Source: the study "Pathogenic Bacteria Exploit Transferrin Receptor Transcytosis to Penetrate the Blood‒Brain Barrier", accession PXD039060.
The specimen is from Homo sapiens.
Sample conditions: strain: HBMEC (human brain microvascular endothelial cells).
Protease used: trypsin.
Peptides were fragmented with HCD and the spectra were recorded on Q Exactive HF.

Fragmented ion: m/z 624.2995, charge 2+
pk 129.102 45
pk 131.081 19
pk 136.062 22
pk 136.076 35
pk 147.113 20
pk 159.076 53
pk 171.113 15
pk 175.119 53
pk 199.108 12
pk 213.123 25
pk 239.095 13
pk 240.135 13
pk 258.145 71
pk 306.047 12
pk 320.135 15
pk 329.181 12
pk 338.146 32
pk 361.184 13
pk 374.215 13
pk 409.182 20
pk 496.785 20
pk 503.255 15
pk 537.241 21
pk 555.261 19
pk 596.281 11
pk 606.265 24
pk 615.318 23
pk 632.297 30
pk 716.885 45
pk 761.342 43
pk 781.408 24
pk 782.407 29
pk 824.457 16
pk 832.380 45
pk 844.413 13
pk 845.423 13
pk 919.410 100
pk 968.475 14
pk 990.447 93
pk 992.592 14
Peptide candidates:
1. SAVASAEEEQAR, 99%
Intensity explained: 51%; Bonds covered: 9 of 11; Observed mass: 1246.584 Da
Annotation: y1 (175.12); y3 (374.22); y4 (503.26); y5 (632.30); y6 (761.34); y7 (832.38); y8 (919.41); y9 (990.45); b2 (159.08); b3 (258.15); b4 (329.18); b3-H2O (240.14); a2 (131.08); internal AV (171.11)